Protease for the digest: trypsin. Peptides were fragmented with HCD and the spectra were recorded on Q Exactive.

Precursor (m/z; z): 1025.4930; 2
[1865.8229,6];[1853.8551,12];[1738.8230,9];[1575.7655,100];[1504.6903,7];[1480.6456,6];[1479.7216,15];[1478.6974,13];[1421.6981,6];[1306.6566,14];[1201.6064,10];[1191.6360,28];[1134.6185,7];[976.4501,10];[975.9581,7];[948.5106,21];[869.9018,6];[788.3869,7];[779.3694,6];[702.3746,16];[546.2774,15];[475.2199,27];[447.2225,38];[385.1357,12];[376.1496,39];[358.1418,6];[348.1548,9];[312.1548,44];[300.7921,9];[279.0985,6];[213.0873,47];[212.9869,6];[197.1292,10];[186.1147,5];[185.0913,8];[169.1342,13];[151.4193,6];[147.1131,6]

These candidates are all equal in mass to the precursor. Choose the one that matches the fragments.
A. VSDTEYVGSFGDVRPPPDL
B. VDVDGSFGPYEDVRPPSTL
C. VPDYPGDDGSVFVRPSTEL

C, sequence VPDYPGDDGSVFVRPSTEL.

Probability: 99%
Ions assigned:
169.13,a2
185.09,int. PS
197.13,b2
213.09,int. PD
279.10,int. DY
312.15,b3
376.15,int. PDY
385.14,int. PGDD
447.22,a4
475.22,b4
546.28,y5
702.37,y6
779.37,y15-H2O^2+
788.39,y15^2+
869.90,y16^2+
948.51,y8
975.96,y18^2+
1134.62,y10
1191.64,y11
1306.66,y12
1421.70,y13
1478.70,y14
1504.69,b14
1575.77,y15
1738.82,y16
1853.86,y17